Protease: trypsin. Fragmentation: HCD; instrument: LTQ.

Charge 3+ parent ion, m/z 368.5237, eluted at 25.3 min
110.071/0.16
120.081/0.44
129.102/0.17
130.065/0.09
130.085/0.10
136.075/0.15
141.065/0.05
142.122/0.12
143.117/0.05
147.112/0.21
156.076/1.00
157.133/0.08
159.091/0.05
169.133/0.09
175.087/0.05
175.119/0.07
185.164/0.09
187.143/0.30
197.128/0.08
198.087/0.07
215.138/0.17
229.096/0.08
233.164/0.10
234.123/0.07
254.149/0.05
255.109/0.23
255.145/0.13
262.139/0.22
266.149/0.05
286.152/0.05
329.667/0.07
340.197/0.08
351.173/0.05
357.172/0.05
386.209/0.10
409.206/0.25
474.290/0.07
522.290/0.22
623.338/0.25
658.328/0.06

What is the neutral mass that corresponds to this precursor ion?
Multiplying (m/z − 1.00728) by 3 gives a neutral mass of 1102.549 Da.

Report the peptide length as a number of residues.
Residues: 9.

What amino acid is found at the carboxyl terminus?
That is lysine (K).

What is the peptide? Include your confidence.
NFALSHTWK
Confidence: 0.90
Other candidates: nothing close

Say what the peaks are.
| m/z | ion |
|---|---|
| 147.112 | y1 |
| 286.152 | y4(2+) |
| 658.328 | y5 |
| 329.667 | y5(2+) |
| 386.209 | y6(2+) |
| 129.102 | y1-H2O |
| 130.085 | y1-NH3 |
| 234.123 | a2 |
| 110.071 | imm. H |
| 120.081 | imm. F |
| 159.091 | imm. W |

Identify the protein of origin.
Histone deacetylase HDT3 (HDT3, Q9LZR5), residues 75 to 83; number of other genes with the same peptide: 2.

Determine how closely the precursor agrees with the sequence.
Calculated m/z 368.5259 implies an error of -6.1 ppm.

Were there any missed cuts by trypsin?
There are none.